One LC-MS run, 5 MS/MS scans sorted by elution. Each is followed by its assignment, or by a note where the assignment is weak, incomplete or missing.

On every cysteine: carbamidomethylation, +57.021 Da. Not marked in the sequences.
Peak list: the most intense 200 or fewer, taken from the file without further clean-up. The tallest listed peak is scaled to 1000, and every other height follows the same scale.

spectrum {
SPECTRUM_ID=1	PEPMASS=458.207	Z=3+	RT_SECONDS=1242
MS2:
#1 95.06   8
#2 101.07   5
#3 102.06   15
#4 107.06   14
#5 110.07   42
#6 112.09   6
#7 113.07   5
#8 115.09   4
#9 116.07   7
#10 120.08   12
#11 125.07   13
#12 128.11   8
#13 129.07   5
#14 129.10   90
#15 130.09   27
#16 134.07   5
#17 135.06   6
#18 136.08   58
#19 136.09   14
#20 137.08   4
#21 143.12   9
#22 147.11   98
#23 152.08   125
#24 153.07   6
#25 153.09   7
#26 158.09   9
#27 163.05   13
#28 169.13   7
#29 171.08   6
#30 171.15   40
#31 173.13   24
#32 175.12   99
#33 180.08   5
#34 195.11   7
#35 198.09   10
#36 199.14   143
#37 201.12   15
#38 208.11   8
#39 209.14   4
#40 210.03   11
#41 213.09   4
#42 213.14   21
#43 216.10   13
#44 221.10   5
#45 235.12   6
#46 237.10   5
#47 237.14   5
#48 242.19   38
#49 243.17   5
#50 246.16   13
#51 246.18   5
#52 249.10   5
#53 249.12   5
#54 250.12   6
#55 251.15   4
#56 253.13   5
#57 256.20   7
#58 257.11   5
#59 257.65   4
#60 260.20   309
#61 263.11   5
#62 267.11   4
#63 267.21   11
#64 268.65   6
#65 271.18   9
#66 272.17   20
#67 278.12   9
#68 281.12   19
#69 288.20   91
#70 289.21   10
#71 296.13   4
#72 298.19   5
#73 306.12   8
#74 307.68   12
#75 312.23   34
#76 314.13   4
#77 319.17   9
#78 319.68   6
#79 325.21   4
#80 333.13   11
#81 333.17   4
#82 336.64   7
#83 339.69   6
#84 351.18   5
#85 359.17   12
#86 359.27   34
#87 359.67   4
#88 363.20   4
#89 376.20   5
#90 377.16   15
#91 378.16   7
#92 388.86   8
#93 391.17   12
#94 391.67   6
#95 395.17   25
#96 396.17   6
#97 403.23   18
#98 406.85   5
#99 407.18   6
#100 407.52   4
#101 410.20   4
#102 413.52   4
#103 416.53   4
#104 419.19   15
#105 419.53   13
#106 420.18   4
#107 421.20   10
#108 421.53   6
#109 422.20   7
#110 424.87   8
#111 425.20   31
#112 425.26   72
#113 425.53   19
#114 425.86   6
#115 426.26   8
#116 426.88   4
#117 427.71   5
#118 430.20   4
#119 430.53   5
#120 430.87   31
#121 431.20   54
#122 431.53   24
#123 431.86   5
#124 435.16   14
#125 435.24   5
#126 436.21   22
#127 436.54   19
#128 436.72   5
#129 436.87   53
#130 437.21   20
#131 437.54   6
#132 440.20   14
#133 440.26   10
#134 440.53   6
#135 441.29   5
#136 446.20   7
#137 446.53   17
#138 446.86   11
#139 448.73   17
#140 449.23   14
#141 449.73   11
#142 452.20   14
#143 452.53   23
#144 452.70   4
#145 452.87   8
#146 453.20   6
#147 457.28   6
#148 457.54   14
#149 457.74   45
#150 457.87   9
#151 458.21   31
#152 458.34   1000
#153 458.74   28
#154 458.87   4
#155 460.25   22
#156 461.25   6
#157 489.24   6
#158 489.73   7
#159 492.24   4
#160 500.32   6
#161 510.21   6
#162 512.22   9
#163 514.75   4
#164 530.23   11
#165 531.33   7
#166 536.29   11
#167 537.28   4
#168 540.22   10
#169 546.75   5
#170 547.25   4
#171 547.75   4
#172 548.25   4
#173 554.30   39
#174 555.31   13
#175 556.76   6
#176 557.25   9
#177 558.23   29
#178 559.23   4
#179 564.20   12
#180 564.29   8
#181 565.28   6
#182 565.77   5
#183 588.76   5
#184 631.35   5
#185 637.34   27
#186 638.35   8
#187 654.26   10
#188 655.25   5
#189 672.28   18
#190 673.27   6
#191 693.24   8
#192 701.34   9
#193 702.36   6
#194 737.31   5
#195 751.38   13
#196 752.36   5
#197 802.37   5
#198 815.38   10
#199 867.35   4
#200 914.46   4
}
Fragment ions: 175.12 = y_1 | 288.20 = y_2 | 425.26 = y_3 | 213.14 = y_3++ | 554.30 = y_4 | 701.34 = y_5 | 351.18 = y_5++ | 815.38 = y_6 | 489.73 = y_7++ | 546.75 = y_8++ | 180.08 = b_1 | 281.12 = b_2 | 395.17 = b_3 | 198.09 = b_3++ | 558.23 = b_4 | 672.28 = b_5 | 336.64 = b_5++ | 158.09 = y_1-NH3 | 271.18 = y_2-NH3 | 536.29 = y_4-H2O | 268.65 = y_4-H2O++ | 637.34 = y_5-CH4SO | 319.17 = y_5-CH4SO++ | 751.38 = y_6-CH4SO | 514.75 = y_8-CH4SO++ | 588.76 = y_9-NH3++ | 263.11 = b_2-H2O | 377.16 = b_3-H2O | 540.22 = b_4-H2O | 654.26 = b_5-H2O | 655.25 = b_5-NH3 | 152.08 = a_1 | 253.13 = a_2 | 530.23 = a_4 | 436.87 = parent-CH4SO+++ | 452.20 = parent-H2O+++ | 452.53 = parent-NH3+++ | 458.21 = parent+++ | 102.06 = imm E | 110.07 = imm H | 112.09 = imm R-NH3 | 136.08 = imm Y | 137.08 = imm Y 13C | 153.09 = a_1 13C | 289.21 = y_2 13C | 378.16 = b_3-H2O 13C | 396.17 = b_3 13C | 426.26 = y_3 13C | 437.21 = parent-CH4SO+++ 13C | 452.87 = parent-NH3+++ 13C | 453.20 = parent-NH3+++ 13C2 | 555.31 = y_4 13C | 559.23 = b_4 13C | 638.35 = y_5-CH4SO 13C
Assignment: [+42.0106]-HTNYNM[+15.9949]EHIR, 85%
PTMs: acetylation on the N-terminus and oxidation on M6; Share of listed intensity explained: 26%; Cleavages seen: 9 of 9; Species: Mus musculus

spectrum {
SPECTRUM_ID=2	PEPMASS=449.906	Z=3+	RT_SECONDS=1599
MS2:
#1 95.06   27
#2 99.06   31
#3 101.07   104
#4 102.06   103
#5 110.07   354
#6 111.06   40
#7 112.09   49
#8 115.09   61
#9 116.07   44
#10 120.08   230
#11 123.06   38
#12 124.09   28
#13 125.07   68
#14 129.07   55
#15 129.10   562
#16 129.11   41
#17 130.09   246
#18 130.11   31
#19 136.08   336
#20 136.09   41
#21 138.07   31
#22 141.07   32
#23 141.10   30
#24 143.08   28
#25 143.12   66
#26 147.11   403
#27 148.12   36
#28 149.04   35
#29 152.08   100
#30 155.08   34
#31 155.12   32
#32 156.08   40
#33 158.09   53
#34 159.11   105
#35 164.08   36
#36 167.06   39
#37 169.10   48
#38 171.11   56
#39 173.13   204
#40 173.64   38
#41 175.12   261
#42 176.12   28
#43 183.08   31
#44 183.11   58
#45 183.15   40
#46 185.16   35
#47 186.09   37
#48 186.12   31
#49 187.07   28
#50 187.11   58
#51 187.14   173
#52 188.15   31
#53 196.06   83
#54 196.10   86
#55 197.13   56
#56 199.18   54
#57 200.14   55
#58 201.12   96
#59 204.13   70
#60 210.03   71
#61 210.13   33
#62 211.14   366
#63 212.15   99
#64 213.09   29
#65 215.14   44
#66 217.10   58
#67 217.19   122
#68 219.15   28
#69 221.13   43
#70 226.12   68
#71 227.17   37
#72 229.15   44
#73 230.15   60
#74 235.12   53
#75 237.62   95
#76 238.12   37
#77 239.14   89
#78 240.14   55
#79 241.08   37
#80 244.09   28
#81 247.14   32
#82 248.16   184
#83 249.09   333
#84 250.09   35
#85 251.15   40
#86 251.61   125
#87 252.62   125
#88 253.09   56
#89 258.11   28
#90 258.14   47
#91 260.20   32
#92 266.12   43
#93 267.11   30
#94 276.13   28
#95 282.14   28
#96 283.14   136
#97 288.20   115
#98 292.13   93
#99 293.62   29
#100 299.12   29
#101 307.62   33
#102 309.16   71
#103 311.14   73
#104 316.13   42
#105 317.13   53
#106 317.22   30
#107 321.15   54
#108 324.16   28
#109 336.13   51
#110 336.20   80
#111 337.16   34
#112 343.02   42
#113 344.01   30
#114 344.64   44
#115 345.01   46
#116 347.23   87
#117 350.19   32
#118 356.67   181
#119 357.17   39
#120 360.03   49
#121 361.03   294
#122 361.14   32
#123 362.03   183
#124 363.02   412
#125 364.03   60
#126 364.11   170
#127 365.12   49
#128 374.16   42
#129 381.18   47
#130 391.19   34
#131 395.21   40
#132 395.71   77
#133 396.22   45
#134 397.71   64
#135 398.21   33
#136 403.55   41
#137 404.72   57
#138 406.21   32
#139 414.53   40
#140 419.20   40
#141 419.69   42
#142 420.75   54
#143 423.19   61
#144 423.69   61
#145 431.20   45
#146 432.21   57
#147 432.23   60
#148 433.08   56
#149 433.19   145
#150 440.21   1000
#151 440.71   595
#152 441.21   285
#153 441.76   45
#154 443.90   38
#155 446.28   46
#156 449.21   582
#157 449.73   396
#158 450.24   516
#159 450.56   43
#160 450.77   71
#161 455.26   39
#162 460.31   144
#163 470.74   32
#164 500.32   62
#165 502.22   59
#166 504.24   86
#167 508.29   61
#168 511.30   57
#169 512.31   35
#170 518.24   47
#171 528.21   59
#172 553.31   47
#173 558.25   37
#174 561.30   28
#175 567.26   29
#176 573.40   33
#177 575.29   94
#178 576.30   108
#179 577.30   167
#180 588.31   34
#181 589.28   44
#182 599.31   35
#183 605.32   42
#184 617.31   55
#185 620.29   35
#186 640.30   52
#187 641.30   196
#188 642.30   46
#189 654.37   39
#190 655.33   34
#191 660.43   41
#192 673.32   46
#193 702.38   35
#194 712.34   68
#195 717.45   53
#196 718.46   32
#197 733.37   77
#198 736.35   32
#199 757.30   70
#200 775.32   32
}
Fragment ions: 147.11 = y_1 | 248.16 = y_2 | 347.23 = y_3 | 460.31 = y_4 | 573.40 = y_5 | 660.43 = y_6 | 717.45 = y_7 | 317.13 = b_2 | 374.16 = b_3 | 502.22 = b_4 | 251.61 = b_4++ | 316.13 = b_5++ | 344.64 = b_6++ | 129.10 = y_1-H2O | 130.09 = y_1-NH3 | 230.15 = y_2-H2O | 116.07 = y_2-NH3++ | 299.12 = b_2-H2O | 307.62 = b_5-NH3++ | 336.13 = b_6-NH3++ | 757.30 = b_7-H2O | 152.08 = a_1 | 443.90 = parent-H2O+++ | 101.07 = imm Q | 102.06 = imm E | 110.07 = imm H | 130.11 = y_1-H2O 13C | 148.12 = y_1 13C | 718.46 = y_7 13C
Assignment: [+42.0106]-HHGQEGSILVTK, 85%
PTMs: acetylation on the N-terminus; Share of listed intensity explained: 18%; Cleavages seen: 10 of 11; Species: Mus musculus

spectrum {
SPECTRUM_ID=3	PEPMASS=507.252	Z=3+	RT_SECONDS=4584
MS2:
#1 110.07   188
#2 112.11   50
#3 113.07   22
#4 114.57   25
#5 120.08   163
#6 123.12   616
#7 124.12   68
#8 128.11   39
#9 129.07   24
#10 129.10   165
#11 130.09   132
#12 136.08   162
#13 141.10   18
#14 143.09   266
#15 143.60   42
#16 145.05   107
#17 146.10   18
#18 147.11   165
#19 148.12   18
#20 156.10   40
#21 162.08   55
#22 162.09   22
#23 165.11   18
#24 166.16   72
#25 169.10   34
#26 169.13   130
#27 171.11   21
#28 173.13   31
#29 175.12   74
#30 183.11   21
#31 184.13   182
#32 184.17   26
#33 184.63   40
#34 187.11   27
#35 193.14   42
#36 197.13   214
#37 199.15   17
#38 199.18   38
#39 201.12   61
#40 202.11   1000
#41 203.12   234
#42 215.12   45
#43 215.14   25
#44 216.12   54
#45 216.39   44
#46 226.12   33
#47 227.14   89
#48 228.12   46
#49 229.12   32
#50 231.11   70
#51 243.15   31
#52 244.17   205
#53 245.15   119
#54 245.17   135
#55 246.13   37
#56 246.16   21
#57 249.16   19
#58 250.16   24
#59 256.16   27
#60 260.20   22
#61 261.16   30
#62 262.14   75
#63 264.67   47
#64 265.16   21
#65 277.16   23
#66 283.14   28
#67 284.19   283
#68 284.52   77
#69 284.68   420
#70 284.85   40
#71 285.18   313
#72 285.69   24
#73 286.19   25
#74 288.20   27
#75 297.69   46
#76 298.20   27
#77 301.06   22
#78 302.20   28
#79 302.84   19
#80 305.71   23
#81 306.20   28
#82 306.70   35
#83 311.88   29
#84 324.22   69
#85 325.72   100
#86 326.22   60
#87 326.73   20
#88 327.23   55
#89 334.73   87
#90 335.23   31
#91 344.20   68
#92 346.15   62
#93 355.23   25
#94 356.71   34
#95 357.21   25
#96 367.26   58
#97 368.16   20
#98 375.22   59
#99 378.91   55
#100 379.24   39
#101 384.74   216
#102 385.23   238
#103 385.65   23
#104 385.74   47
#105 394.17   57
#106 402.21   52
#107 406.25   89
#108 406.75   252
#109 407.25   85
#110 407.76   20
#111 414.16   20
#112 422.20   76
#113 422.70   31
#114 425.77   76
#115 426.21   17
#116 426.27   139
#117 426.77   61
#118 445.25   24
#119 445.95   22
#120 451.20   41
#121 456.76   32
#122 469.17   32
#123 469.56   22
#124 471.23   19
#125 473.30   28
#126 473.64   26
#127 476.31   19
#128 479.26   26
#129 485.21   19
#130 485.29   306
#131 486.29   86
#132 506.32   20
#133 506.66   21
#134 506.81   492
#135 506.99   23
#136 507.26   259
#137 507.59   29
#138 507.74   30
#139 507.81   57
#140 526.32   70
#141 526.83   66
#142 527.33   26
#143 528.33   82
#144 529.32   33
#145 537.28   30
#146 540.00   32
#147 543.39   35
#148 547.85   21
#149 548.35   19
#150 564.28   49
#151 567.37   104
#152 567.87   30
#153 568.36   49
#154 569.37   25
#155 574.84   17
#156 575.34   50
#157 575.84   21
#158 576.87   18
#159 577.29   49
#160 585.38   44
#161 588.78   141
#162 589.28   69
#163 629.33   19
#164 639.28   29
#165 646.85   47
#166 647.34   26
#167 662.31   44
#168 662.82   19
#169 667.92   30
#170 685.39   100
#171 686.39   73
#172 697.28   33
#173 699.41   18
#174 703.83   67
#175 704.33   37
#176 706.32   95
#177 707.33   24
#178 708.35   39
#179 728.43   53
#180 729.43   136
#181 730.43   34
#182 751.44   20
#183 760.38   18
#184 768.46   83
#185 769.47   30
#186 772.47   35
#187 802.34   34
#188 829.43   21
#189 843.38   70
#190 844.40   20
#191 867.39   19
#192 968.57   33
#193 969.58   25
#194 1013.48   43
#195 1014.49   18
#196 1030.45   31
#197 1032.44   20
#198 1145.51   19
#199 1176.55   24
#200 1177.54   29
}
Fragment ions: 147.11 = y_1 | 262.14 = y_2 | 375.22 = y_3 | 577.29 = y_5 | 706.32 = y_6 | 843.38 = y_7 | 422.20 = y_7++ | 1013.48 = y_9 | 1176.55 = y_10 | 588.78 = y_10++ | 662.31 = y_11++ | 197.13 = b_2 | 344.20 = b_3 | 564.28 = b_5 | 1145.51 = b_10 | 129.10 = y_1-H2O | 130.09 = y_1-NH3 | 357.21 = y_3-H2O | 112.11 = a_1 | 169.13 = a_2 | 110.07 = imm H | 120.08 = imm F | 136.08 = imm Y | 148.12 = y_1 13C | 422.70 = y_7++ 13C | 589.28 = y_10++ 13C | 707.33 = y_6 13C | 1014.49 = y_9 13C | 1177.54 = y_10 13C
Assignment: [+26.0157]-LGFYGLHESDLDK, 75%

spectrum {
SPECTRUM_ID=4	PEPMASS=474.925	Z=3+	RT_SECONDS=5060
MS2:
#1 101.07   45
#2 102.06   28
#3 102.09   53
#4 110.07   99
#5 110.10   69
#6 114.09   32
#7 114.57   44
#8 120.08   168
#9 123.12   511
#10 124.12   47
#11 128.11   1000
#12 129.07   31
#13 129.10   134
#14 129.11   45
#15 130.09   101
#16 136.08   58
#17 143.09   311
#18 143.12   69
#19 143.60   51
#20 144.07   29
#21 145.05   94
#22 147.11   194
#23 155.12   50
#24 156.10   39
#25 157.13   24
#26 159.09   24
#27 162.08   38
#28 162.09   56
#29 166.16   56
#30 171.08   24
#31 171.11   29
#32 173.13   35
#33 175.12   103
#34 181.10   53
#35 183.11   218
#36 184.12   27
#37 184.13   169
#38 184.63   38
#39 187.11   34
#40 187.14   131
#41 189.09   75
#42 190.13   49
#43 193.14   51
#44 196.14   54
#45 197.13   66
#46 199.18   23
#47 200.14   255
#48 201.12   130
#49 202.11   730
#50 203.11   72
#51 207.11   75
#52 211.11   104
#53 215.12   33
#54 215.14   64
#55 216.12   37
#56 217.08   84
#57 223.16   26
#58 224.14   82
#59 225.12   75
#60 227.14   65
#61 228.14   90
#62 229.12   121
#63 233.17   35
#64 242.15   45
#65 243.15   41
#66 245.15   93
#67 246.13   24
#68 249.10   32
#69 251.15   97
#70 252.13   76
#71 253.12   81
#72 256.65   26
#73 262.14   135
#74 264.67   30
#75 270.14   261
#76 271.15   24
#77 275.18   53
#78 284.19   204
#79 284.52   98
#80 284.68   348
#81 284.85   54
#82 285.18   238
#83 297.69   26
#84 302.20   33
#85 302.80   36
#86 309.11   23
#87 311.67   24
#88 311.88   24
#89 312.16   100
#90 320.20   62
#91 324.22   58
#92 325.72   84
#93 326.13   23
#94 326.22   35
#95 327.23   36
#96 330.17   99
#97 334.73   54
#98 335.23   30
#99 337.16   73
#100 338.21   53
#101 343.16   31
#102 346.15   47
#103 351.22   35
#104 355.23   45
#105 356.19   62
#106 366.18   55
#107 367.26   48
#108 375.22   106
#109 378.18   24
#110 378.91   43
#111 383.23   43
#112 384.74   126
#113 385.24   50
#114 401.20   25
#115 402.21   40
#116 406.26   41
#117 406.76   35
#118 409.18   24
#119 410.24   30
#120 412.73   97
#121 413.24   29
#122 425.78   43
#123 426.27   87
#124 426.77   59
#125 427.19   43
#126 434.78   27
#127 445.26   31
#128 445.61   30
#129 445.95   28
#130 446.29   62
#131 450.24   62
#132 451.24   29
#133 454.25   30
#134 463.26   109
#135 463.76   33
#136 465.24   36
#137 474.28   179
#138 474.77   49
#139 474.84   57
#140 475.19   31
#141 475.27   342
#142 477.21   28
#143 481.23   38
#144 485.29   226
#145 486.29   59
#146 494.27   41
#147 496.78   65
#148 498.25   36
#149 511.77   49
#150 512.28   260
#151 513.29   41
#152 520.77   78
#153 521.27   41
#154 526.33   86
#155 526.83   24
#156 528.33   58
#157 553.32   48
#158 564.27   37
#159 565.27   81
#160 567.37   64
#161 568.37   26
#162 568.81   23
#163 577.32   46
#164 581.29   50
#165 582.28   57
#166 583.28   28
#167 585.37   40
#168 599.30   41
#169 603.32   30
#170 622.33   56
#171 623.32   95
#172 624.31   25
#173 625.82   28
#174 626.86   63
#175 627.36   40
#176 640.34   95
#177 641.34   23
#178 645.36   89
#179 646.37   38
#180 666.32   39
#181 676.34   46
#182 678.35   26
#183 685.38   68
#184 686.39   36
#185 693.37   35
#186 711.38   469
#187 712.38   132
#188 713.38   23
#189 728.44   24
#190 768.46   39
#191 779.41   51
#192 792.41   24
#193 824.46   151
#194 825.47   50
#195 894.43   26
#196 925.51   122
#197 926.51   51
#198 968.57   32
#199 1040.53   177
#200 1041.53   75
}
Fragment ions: 147.11 = y_1 | 262.14 = y_2 | 375.22 = y_3 | 512.28 = y_4 | 256.65 = y_4++ | 640.34 = y_5 | 711.38 = y_6 | 356.19 = y_6++ | 824.46 = y_7 | 412.73 = y_7++ | 925.51 = y_8 | 463.26 = y_8++ | 1040.53 = y_9 | 520.77 = y_9++ | 577.32 = y_10++ | 156.10 = b_1 | 270.14 = b_2 | 383.23 = b_3 | 498.25 = b_4 | 599.30 = b_5 | 129.10 = y_1-H2O | 130.09 = y_1-NH3 | 622.33 = y_5-H2O | 623.32 = y_5-NH3 | 311.67 = y_5-H2O++ | 693.37 = y_6-H2O | 454.25 = y_8-H2O++ | 511.77 = y_9-H2O++ | 625.82 = y_11-NH3++ | 252.13 = b_2-H2O | 253.12 = b_2-NH3 | 481.23 = b_4-NH3 | 581.29 = b_5-H2O | 128.11 = a_1 | 242.15 = a_2 | 355.23 = a_3 | 312.16 = int LDT-H2O | 330.17 = int LDT | 337.16 = int AQH | 343.16 = int NLD | 366.18 = int HLD | 401.20 = int DTLA | 450.24 = int LAQH | 101.07 = imm Q | 110.07 = imm H | 129.11 = a_1 13C | 271.15 = b_2 13C | 413.24 = y_7++ 13C | 463.76 = y_8++ 13C | 513.29 = y_4 13C | 521.27 = y_9++ 13C | 624.31 = y_5-NH3 13C | 641.34 = y_5 13C | 712.38 = y_6 13C | 713.38 = y_6 13C2 | 825.47 = y_7 13C | 926.51 = y_8 13C
Assignment: [+42.0106]-LNLDTLAQHLDK, 75%

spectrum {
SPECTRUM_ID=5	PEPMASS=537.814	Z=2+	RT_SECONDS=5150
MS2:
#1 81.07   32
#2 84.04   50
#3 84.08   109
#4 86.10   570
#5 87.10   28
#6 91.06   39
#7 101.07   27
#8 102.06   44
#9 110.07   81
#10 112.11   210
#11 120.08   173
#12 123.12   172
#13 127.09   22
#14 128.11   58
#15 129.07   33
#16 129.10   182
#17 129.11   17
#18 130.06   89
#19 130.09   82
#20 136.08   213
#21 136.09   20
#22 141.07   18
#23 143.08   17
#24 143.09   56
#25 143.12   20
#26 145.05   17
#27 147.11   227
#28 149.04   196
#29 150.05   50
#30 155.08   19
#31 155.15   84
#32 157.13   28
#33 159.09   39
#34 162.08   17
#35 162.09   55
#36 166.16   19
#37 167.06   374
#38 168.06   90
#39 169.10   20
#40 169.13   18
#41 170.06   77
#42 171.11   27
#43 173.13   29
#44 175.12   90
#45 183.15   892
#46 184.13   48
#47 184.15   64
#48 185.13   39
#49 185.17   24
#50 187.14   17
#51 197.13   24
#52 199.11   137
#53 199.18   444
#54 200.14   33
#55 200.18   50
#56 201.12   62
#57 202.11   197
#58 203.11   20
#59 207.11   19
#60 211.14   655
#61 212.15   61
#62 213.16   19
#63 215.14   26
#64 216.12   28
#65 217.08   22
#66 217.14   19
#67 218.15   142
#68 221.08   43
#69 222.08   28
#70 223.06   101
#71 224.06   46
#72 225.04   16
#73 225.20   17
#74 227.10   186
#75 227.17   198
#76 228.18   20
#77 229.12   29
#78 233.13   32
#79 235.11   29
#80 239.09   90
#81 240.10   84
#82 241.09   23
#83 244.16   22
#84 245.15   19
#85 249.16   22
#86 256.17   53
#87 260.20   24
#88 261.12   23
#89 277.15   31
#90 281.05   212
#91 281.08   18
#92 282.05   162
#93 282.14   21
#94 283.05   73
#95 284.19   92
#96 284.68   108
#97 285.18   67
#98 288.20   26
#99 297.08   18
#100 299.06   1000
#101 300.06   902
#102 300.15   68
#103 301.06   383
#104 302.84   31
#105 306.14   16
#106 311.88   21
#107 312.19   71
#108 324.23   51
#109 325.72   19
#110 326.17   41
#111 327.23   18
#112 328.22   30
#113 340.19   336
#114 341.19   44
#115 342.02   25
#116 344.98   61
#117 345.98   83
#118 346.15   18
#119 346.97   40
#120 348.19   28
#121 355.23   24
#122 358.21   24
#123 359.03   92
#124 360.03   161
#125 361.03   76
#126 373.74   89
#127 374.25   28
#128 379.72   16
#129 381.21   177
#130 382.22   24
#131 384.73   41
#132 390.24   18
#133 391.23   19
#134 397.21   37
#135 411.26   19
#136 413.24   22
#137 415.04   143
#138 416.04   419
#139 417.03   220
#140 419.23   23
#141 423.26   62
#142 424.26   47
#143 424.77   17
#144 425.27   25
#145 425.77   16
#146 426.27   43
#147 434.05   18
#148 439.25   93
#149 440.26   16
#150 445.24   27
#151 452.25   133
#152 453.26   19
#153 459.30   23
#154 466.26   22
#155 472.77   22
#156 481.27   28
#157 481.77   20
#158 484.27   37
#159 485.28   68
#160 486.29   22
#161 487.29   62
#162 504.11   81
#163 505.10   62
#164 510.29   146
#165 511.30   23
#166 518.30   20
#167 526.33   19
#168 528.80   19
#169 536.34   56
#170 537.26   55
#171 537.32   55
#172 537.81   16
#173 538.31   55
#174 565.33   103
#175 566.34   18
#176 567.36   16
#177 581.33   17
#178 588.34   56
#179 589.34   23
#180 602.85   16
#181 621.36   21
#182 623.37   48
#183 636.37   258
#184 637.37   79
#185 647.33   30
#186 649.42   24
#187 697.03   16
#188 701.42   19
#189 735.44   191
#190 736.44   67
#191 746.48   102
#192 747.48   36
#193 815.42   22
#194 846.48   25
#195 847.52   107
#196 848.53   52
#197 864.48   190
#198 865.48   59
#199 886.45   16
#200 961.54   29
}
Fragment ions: nothing assigned
Assignment: not identified

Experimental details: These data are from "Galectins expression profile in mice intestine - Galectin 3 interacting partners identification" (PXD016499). The material is from Mus musculus. Experimental condition: strain: C57BL/6; material: jejunum enterocytes. Proteolysis: trypsin. The method of fragmentation was HCD.